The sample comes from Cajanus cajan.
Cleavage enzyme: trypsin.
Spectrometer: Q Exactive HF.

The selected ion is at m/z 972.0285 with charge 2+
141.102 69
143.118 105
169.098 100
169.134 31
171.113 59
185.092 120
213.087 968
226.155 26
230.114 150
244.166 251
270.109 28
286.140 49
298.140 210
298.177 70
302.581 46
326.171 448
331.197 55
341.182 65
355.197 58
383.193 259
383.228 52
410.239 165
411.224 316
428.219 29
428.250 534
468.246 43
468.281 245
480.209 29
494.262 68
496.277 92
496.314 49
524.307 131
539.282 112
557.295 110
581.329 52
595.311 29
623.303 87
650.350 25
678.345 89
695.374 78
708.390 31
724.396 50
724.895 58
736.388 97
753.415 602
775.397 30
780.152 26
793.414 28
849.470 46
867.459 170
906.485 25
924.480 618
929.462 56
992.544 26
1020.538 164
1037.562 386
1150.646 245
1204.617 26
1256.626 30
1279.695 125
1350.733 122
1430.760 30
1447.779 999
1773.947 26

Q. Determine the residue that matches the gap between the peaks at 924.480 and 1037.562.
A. For a gap of 113.082, the match is leucine or isoleucine (L/I), with residue mass 113.084.

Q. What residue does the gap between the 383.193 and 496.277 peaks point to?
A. The gap comes to 113.084. The residue that fits is leucine or isoleucine (L/I), residue mass 113.084.

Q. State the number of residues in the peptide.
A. It has 19 residues.

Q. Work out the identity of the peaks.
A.
m/z 244.166: y2+
m/z 331.197: y3+
m/z 428.250: y4+
m/z 557.295: y5+
m/z 753.415: y7+
m/z 867.459: y8+
m/z 924.480: y9+
m/z 1037.562: y10+
m/z 1150.646: y11+
m/z 1279.695: y12+
m/z 1350.733: y13+
m/z 1447.779: y14+
m/z 724.396: y14++
m/z 171.113: b2+
m/z 383.193: b4+
m/z 496.277: b5+
m/z 793.414: b8+
m/z 226.155: y2-H2O+
m/z 410.239: y4-H2O+
m/z 411.224: y4-NH3+
m/z 539.282: y5-H2O+
m/z 736.388: y7-NH3+
m/z 1020.538: y10-NH3+
m/z 1430.760: y14-NH3+
m/z 775.397: b8-H2O+
m/z 143.118: a2+
m/z 355.197: a4+
m/z 468.281: a5+
m/z 141.102: int PA-CO
m/z 169.098: int PA
m/z 185.092: int PS
m/z 213.087: int PD
m/z 298.140: int PAE
m/z 326.171: int IPD
m/z 494.262: int PDLPA
m/z 524.307: int PAELL
m/z 581.329: int PAELLG
m/z 623.303: int PDLPAE
m/z 724.895: y14++ M+1

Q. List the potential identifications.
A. {"GIPDLPAELLGNPVEPSPK": "very strong"}

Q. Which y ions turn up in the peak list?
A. y2, y3, y4, y5, y7, y8, y9, y10, y11, y12, y13 and y14.